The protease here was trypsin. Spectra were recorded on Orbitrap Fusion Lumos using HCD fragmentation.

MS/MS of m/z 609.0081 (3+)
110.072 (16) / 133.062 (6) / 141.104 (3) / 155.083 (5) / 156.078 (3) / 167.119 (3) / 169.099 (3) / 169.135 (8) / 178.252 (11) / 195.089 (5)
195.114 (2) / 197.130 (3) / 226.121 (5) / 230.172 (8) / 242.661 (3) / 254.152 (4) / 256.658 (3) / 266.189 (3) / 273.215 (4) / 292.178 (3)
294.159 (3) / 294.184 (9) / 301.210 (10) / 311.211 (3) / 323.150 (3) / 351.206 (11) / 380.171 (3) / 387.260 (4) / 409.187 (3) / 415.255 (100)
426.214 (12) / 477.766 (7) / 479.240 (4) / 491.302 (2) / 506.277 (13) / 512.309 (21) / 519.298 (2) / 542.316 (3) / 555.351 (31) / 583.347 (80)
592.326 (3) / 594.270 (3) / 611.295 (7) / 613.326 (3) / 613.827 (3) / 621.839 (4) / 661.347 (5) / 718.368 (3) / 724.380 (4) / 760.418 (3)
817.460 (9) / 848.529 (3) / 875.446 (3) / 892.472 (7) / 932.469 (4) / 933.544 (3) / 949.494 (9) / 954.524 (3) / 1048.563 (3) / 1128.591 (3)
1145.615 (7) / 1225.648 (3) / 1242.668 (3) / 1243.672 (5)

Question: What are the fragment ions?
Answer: 110.072 [H immonium], 133.062 [y1], 141.104 [internal-PA-CO], 155.083 [internal-GP], 167.119 [internal-PP-CO], 169.099 [internal-PA], 169.135 [internal-PV-CO], 195.089 [internal-HG], 195.114 [internal-PP], 197.130 [internal-PV], 226.121 [internal-GPA], 230.172 [whole tag], 254.152 [internal-PVG], 273.215 [a1], 294.159 [internal-HGV], 294.184 [internal-PPV], 301.210 [b1], 323.150 [internal-GQH], 351.206 [internal-PPVG], 380.171 [internal-GQHG], 387.260 [a2], 409.187 [y4-NH3], 415.255 [b2], 426.214 [y4], 512.309 [b3], 519.298 [internal-PAPPVG], 555.351 [a4], 583.347 [b4], 594.270 [y6-NH3], 611.295 [y6], 613.326 [y13-NH3++], 613.827 [y13-NH3++ iso1], 621.839 [y13++], 724.380 [y7], 875.446 [y9-NH3], 892.472 [y9], 932.469 [y10-NH3], 933.544 [b8], 949.494 [y10], 1048.563 [y11], 1128.591 [y12-NH3], 1145.615 [y12], 1225.648 [y13-NH3], 1242.668 [y13]

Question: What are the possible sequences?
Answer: (+229.16)-ANPAPPVGPALGQHGVN
P(correct): 99%

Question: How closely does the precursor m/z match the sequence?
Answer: Theoretical m/z 609.0021; mass error +9.8 ppm.

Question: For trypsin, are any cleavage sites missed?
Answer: Missed sites: 0.

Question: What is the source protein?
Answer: Large ribosomal subunit protein uL11 (rplK, B8G1V0), residues 18 to 34.

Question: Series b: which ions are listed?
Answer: b1, b2, b3, b4 and b8.